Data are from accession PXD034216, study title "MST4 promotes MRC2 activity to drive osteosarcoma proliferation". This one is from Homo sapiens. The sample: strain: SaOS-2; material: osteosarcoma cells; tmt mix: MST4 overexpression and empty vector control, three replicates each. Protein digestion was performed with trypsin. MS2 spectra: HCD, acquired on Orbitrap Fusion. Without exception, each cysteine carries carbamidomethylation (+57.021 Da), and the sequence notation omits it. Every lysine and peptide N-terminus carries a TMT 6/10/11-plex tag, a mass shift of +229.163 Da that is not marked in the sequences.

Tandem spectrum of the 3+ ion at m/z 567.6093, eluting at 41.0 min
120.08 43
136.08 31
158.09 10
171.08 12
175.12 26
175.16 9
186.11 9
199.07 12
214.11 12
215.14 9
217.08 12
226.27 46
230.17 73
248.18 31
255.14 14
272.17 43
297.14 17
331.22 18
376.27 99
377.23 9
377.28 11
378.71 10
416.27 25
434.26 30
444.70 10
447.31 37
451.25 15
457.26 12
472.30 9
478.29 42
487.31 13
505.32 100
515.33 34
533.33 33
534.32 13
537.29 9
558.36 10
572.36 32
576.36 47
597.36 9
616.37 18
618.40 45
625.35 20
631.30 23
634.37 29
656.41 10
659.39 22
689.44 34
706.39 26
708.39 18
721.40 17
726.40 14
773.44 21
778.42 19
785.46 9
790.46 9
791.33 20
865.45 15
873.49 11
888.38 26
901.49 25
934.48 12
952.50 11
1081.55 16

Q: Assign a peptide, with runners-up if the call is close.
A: {"TFFTSPCTEEPR": "near certain, 99%"}

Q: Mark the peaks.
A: 230.17 is cleaved tag, 120.08 is imm(F), 272.17 is y(2), 478.29 is b(2), 175.12 is y(1), 888.38 is y(7), 631.30 is y(5), 625.35 is b(3), 791.33 is y(6), 708.39 is b(4)-18, 331.22 is b(1), 255.14 is y(2)-17, 726.40 is b(4), 444.70 is y(7)^2+, 158.09 is y(1)-17, 597.36 is a(3)

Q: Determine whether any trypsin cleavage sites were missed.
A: Zero missed sites.